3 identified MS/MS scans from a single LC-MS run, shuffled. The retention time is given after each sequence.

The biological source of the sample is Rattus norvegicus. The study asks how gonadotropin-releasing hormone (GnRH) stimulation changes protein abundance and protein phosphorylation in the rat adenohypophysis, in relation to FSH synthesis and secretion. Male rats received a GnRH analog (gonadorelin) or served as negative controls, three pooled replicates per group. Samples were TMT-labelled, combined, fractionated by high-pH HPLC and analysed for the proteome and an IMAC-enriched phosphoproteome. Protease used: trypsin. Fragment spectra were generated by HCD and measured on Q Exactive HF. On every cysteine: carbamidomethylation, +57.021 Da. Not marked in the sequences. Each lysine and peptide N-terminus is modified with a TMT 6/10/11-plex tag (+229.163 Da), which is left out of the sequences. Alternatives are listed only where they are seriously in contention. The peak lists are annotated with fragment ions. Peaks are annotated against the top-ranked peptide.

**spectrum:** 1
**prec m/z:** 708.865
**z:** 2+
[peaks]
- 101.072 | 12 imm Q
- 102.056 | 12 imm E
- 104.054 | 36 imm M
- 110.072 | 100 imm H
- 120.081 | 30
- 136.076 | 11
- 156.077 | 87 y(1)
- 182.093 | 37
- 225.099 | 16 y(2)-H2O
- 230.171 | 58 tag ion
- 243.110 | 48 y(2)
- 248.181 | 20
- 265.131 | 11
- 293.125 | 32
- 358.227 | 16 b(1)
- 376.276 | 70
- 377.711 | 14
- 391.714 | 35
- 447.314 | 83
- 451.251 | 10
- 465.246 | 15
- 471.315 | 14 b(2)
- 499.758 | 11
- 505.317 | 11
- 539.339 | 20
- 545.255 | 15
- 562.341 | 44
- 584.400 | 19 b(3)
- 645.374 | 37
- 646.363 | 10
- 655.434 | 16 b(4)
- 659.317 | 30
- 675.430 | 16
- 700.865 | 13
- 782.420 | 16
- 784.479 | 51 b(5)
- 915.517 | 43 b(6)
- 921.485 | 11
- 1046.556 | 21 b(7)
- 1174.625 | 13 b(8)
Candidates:
* QLLAEMMQSH 99%
Elution time: 46.7 minutes

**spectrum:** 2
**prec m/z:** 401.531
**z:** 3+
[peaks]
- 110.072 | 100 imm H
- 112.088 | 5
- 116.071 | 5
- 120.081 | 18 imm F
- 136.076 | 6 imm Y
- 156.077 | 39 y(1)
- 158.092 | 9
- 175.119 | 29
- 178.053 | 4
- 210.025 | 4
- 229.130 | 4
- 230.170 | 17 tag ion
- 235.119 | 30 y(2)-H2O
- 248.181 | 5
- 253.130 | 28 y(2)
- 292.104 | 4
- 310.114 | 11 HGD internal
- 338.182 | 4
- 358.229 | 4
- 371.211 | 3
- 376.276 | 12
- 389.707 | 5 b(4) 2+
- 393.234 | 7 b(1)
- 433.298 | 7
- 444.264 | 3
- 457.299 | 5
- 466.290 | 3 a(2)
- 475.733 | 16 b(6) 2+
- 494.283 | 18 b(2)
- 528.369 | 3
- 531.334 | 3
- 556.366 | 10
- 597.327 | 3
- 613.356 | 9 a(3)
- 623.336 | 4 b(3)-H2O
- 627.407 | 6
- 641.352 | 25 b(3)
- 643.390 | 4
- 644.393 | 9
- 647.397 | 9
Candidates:
* YTFHGDPH 99%
Elution time: 17.5 minutes

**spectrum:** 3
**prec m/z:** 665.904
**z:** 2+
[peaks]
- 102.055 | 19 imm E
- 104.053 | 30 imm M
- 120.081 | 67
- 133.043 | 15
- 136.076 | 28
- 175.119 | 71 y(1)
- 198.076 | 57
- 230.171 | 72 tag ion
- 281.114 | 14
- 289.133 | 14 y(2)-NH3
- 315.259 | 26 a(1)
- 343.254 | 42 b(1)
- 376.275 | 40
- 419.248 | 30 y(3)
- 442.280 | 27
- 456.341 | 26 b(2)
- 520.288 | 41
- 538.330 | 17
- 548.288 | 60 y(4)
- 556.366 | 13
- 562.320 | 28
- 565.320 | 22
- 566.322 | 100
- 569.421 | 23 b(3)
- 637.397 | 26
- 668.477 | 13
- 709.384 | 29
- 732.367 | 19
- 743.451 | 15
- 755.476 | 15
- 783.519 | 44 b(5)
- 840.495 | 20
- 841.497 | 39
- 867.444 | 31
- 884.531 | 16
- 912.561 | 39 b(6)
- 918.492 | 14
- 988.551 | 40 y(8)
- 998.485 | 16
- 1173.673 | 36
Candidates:
* ILLVDEIMR 99%
Elution time: 51.0 minutes